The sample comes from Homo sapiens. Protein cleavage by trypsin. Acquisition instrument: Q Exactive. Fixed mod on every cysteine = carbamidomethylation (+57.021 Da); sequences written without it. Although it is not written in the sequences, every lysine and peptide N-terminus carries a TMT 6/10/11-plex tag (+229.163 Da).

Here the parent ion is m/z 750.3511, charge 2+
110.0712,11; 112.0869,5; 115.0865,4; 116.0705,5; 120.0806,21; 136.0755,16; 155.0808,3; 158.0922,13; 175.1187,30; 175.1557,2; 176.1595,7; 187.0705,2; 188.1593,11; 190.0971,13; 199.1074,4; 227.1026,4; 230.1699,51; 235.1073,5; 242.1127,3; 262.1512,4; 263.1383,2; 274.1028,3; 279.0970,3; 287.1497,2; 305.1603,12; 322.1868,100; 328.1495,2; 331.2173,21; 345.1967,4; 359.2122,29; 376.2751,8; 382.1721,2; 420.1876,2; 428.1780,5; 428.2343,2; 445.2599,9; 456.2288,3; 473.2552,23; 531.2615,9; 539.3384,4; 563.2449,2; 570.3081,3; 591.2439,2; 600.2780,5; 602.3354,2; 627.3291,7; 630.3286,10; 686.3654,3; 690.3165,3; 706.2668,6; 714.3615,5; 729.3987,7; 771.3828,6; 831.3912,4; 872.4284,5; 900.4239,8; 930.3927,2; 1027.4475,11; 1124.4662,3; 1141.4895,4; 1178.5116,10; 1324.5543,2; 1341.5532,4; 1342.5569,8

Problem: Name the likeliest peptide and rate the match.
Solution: ENPGSGEYDFR, 99%

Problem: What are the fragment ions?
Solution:
175.1187  y1
322.1868  y2
600.2780  y4
930.3927  y8
1027.4475  y9
1141.4895  y10
359.2122  b1
473.2552  b2
570.3081  b3
627.3291  b4
714.3615  b5
771.3828  b6
900.4239  b7
1178.5116  b9
158.0922  y1-NH3
305.1603  y2-NH3
420.1876  y3-NH3
1124.4662  y10-NH3
456.2288  b2-NH3
331.2173  a1
445.2599  a2
686.3654  a5
872.4284  a7
155.0808  internal PG
187.0705  internal GE
242.1127  internal PGS
274.1028  internal SGE
279.0970  internal YD
428.1780  internal PGSGE
591.2439  internal PGSGEY
112.0869  imm R-NH3
120.0806  imm F
136.0755  imm Y
230.1699  tag ion

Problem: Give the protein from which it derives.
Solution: Mitochondrial import inner membrane translocase subunit Tim21 (TIMM21, Q9BVV7), residues 214 to 224.